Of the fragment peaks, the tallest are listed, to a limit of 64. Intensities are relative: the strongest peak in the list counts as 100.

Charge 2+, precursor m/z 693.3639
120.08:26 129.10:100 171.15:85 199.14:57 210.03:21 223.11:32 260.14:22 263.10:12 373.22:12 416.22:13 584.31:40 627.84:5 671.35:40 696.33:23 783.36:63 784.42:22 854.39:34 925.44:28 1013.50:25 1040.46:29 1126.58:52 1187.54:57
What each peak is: {"b2": 260.14, "b3": 373.22, "y4": 416.22, "y6": 584.31, "y12^2": 627.84, "y7": 671.35, "y8": 784.42, "y10": 1013.50, "y11": 1126.58}
Proposed sequence: MKLNDLSPAPGSR
Match probability: 0.99
Alternatives: -
Modified residues: none
Molecular formula: C58H100N18O19S
Intensity explained: 29%
Species: Pseudomonas putida
Stretches of unproven order: N4-D5, P8-A9, P10-R13
Likely co-fragmented peptide: VVFDAASGGSQGYK, 2+, precursor 693.34. Ions: b2 199.14, y7 696.33, y8 783.36, y9 854.39, y10 925.44, y11 1040.46, y12 1187.54

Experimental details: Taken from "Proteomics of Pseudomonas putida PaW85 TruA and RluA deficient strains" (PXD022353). The sample originates from Pseudomonas putida KT2440. Sample conditions: strain: PaW85 (KT2440 isogenic); material: whole cells; genotype: truA deletion; medium: M9 glucose + casamino acids; time: mid-log phase. Proteins were cut into peptides with trypsin. Tandem mass spectra were obtained on LTQ Orbitrap XL.